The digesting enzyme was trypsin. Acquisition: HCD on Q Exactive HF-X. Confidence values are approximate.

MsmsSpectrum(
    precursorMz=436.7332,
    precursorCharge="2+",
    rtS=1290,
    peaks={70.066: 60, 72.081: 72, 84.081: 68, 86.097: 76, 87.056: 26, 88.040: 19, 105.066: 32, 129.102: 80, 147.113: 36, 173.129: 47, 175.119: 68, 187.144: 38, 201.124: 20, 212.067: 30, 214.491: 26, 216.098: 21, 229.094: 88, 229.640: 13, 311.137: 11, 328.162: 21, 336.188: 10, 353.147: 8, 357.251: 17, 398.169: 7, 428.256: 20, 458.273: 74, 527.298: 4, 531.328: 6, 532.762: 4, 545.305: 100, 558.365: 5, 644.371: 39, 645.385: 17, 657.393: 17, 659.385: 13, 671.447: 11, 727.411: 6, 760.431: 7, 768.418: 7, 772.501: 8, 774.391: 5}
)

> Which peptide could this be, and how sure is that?
1) NNVSPVSR (probable)

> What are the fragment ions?
70.07 P immonium
72.08 V immonium
87.06 a1
175.12 y1
212.07 b2-NH3
229.09 b2
229.64 y4++
311.14 b3-NH3
328.16 b3
398.17 b4-NH3
458.27 y4
527.30 y5-H2O
545.31 y5
644.37 y6

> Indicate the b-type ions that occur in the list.
b2 and b3.

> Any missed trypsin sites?
No missed sites.

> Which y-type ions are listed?
y1, y4, y5 and y6.

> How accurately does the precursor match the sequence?
The error is +0.8 ppm relative to the theoretical m/z of 436.7329.